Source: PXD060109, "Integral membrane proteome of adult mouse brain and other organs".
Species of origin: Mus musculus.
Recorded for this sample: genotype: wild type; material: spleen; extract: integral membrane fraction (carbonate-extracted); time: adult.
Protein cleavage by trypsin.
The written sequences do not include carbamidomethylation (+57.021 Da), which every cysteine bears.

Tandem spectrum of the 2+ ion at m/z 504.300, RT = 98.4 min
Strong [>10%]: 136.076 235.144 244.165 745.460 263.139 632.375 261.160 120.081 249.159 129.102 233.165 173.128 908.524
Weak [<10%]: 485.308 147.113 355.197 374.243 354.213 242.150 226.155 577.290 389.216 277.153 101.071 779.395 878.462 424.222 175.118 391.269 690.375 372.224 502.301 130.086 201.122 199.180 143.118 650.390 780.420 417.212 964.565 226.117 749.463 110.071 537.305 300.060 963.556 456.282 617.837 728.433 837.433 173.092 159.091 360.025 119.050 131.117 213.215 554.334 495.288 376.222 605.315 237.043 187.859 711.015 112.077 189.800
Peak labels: [(147.113, "y1 +K"), (244.165, "y2 +P"), (372.224, "y3 +Q"), (485.308, "y4 +L"), (632.375, "y5 +F"), (745.460, "y6 +L"), (908.524, "y7 +Y"), (263.139, "b2 +VY"), (376.222, "b3 +L"), (129.102, "y1-H2O"), (130.086, "y1-NH3"), (226.155, "y2-H2O"), (354.213, "y3-H2O"), (355.197, "y3-NH3"), (728.433, "y6-NH3"), (235.144, "a2"), (226.117, "int QP"), (233.165, "int LF-CO"), (242.150, "int LQ"), (249.159, "int YL-CO"), (261.160, "int LF"), (277.153, "int YL"), (374.243, "int LFL"), (389.216, "int FLQ"), (424.222, "int YLF"), (502.301, "int LFLQ"), (537.305, "int YLFL"), (101.071, "imm Q"), (120.081, "imm F"), (136.076, "imm Y")]
Putative IDs:
1. VYLFLQPK [99%]
Intensity explained: 83%; Bonds covered: 7 of 7